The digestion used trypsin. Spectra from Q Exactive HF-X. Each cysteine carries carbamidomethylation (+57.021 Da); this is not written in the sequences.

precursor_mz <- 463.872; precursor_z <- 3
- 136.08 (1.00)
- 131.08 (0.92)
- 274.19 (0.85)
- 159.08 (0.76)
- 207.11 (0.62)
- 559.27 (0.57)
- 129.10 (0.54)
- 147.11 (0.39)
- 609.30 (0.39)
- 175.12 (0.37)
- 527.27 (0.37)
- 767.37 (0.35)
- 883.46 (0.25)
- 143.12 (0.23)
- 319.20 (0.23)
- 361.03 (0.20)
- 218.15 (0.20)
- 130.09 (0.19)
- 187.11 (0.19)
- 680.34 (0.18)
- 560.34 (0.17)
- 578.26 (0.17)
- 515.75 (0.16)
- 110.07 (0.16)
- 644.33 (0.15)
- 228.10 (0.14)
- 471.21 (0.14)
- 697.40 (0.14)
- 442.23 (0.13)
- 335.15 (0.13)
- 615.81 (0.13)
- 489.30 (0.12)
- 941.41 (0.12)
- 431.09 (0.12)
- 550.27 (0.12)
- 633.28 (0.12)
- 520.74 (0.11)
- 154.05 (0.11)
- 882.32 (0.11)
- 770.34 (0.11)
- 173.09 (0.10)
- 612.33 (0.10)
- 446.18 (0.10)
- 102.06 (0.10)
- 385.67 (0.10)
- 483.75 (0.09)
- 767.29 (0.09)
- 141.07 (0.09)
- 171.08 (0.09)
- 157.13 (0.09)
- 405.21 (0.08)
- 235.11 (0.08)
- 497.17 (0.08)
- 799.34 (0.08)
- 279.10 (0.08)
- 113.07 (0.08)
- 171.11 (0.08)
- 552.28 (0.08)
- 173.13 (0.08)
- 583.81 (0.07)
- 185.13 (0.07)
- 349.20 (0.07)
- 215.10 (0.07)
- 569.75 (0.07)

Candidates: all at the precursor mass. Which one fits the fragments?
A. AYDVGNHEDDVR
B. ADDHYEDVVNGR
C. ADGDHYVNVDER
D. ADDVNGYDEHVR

Select A (AYDVGNHEDDVR). Matched ions (b and y): 10 for A, 1 for B, 1 for C and 2 for D.

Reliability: 99%
Identified fragments:
102.06: imm E
110.07: imm H
136.08: imm Y
175.12: y1
207.11: a2
235.11: b2
274.19: y2
385.67: y6++
471.21: y8++
497.17: internal HEDD
520.74: y9++
569.75: y10-NH3++
578.26: y10++
633.28: y5
770.34: y6
941.41: y8
Probably co-isolated: TGLSM(ox)GEHAAVTAK [z=3] - y1 147.11, b2 159.08, y2 218.15, y3 319.20, y5 489.30, y6 560.34, y7 697.40, y9 883.46